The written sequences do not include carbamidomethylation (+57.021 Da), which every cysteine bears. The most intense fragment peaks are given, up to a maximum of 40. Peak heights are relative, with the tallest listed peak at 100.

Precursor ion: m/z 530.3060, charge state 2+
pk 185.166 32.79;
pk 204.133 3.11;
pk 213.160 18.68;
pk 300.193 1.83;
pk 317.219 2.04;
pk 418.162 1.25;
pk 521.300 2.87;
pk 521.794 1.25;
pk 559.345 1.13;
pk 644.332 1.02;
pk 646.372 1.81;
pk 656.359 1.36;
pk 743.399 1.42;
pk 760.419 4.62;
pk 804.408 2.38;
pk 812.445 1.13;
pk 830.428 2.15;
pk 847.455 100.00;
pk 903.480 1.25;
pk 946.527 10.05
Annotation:
* 204.13 = y2 +GK
* 317.22 = y3 +I
* 559.35 = y5 +EI
* 646.37 = y6 +S
* 760.42 = y7 +N
* 847.46 = y8 +S
* 946.53 = y9 +V
* 213.16 = b2 +IV
* 300.19 = b3 +S
* 743.40 = b7
* 830.43 = y8-17
* 185.17 = a2
* 521.30 = precursor-18(2+)
* 521.79 = precursor-17(2+)
Leading candidate: IVSNSEIIGK (99%)
Modified residues: none
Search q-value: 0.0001
Order not fixed by the main ion series: E6-I7, G9-K10

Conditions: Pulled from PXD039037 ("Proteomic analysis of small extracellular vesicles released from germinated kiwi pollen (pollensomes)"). organism=Actinidia chinensis. Extracellular vesicles (pollensomes) were isolated from the medium of kiwi pollen germinated in vitro and profiled by proteomics. The aim was to characterise the vesicle proteome and its markers such as ALIX homolog. Sample conditions: material: extracellular vesicles from pollen; treatment: germinated pollen; medium: germination medium (10% sucrose, boric acid, calcium nitrate). Enzyme used for proteolysis: trypsin. Instrument of acquisition: TripleTOF 6600.